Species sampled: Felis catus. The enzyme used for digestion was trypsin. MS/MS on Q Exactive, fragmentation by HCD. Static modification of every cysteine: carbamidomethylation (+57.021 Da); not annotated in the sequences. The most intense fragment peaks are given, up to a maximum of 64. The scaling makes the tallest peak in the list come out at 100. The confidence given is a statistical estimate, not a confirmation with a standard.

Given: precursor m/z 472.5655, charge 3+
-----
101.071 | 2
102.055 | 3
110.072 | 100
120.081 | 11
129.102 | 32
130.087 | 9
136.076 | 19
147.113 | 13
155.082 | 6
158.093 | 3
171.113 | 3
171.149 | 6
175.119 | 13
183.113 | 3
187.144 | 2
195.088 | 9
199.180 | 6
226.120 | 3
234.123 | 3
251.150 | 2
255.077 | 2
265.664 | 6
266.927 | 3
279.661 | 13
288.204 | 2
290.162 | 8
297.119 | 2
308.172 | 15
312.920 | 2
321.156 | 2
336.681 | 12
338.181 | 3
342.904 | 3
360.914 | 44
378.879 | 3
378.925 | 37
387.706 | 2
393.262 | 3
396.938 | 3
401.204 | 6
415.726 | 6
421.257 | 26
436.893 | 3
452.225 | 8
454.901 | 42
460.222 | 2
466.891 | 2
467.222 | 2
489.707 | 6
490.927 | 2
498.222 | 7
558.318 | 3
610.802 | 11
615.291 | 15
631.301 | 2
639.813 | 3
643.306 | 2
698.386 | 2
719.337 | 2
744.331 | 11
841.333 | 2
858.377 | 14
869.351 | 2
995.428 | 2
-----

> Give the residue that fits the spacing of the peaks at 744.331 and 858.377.
Observed 114.046, residue mass 114.043, matched to asparagine (N).

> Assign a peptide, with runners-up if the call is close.
HGLLHNEYNYR
Estimated confidence: 99%
Other candidates: none

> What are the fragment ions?
  102.055 imm. E
  110.072 imm. H
  136.076 imm. Y
  158.093 y1-NH3
  171.113 GL internal
  175.119 y1
  195.088 b2
  251.150 LH internal
  279.661 b5++
  290.162 b3-H2O
  308.172 b3
  321.156 y2-NH3
  336.681 b6++
  338.181 y2
  393.262 a4
  401.204 b7++
  421.257 b4
  452.225 y3
  466.891 parent-NH3+++
  467.222 parent-NH3+++ iso1
  489.707 y7-NH3++
  498.222 y7++
  558.318 b5
  615.291 y4
  631.301 y10-NH3++
  639.813 y10++
  744.331 y5
  841.333 y6-NH3
  858.377 y6
  995.428 y7

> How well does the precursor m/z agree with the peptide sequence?
That is an error of +0.3 ppm, since the calculated m/z is 472.5653.

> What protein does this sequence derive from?
Sushi domain-containing protein (A0ABI7ZLC8), residues 22 to 32.